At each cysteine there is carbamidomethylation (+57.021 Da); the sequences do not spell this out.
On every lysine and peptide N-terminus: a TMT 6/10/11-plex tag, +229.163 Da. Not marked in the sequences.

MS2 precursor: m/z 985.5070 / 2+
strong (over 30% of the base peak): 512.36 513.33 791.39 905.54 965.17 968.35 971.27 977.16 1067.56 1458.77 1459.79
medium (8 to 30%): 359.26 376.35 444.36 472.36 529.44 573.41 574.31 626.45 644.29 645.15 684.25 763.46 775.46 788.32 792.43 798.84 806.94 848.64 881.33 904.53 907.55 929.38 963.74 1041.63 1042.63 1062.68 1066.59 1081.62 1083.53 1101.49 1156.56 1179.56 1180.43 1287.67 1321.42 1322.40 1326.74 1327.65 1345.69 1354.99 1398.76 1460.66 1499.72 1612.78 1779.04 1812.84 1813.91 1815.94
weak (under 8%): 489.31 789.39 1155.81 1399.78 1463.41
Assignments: y4 at 512.36, y6 at 684.25, y8 at 929.38, y9 at 1066.59, y10 at 1179.56, b1 at 359.26, b2 at 472.36, b3 at 573.41, b4 at 644.29, b5 at 791.39, b6 at 904.53, b7 at 1041.63, b8 at 1155.81, b11 at 1458.77, b4-H2O at 626.45, a2 at 444.36, a5 at 763.46, y11 or b10-NH3 at 1326.74, y4 iso1 at 513.33, b3 iso1 at 574.31, b4 iso1 at 645.15, b5 iso1 at 792.43, b7 iso1 at 1042.63
Candidates, best first:
* ELTAFLHNMGDHVTR (99%)
Elemental formula: C83[13C]4H137N24[15N]O25S
Calculated mass: 1969.0043 Da
Precursor error: -2.4 ppm
Cleavages seen: 10 of 14
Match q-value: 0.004
Protein: Beta-lactamase (blaTEM-1, Q4AE67)
Taxon: Escherichia coli
Measured neutral mass: 1968.999 Da
Residues whose order the peaks leave open: G10-D11, H12-R15

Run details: Sample from Escherichia coli. Sample details: strain: K-12 ΔrseA ΔrseP (KK377); material: cells; extract: membrane fraction; medium: L broth with 0.4% glucose, 1 mM IPTG, 1 mM cAMP; time: mid-log phase; method: TMT 6-plex, SPS-MS3, Orbitrap Fusion Lumos, CID ion trap MS2; tmt channels: RseP wild type and RseP(E23Q) mutant, 3 replicates each. The digest was prepared with trypsin. Expect fragment mass errors of up to 0.5 m/z.